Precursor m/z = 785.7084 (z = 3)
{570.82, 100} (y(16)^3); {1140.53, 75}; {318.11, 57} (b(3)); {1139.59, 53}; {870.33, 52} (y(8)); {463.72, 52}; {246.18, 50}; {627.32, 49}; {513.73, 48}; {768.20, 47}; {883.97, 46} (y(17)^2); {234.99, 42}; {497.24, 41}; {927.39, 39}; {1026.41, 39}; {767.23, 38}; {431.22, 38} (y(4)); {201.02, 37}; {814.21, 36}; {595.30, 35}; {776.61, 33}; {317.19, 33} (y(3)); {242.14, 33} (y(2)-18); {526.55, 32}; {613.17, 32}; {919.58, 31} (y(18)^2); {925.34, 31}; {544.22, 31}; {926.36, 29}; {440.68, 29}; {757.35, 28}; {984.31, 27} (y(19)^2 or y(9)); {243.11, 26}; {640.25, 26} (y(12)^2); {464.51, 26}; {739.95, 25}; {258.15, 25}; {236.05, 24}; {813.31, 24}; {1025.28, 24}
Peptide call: AMDAEAGVMISASHNPVQDNGIK
Match confidence: highly likely
Formula: C97H159N29O35S2 | Calculated mass: 2354.0995 Da | Precursor error: +1.7 ppm | Bonds covered: 8 of 22 | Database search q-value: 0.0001 | Protein: Phosphoglucosamine mutase (glmM, O34824) | Position in protein: 88-110 | Species: Bacillus subtilis

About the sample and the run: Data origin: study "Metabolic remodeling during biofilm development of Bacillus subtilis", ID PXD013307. The sample was obtained from Bacillus subtilis subsp. subtilis NCIB 3610 = ATCC 6051 = DSM 10. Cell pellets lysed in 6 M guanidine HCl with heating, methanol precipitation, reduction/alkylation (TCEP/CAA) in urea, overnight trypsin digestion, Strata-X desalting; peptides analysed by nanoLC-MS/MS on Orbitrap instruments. Sample details: strain: NCIB 3610; material: pellicle biofilm cells; time: 32 h. The protease used was trypsin. Precursors were fragmented using HCD. MS2 resolution: low (0.5 m/z tolerance).